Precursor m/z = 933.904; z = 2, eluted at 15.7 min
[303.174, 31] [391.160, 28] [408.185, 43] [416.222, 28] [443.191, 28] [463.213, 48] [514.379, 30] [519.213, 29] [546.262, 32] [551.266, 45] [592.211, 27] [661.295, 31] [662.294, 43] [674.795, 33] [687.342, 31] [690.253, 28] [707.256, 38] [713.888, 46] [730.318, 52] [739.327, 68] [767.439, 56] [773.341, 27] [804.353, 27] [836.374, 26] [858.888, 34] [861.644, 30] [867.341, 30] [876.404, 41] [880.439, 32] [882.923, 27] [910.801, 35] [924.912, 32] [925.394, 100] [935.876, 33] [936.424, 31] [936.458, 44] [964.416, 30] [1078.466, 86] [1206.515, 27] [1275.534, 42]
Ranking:
* DQFQAAQNEKDEC(cam)QR (confidence 0.99)
Modified residues: carbamidomethylation on C13 | Molecular formula: C74H115N25O30S | Matched intensity: 41% | Bonds covered: 8 of 14 | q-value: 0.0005 | Measured neutral mass: 1865.793 Da | Residues whose order the peaks leave open: Q2-F3, E9-E12, Q14-R15
Assignments: y2 = 303.174 | b3 = 391.160 | AQNE internal = 443.191 | y3 = 463.213 | b4 = 519.213 | b6 = 661.295 | y11^2 = 674.795 | y5-NH3 = 690.253 | y12-NH3^2 = 730.318 | y14^2 = 876.404 | p-H2O^2 = 924.912 | p-NH3^2 = 925.394 | y7 = 964.416 | y8 = 1078.466 | y9 = 1206.515

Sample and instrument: The biological source of the sample is Adineta vaga. Sample details: material: whole animal soluble protein extract. Peptides were generated by digestion with trypsin. Instrument | timsTOF Pro.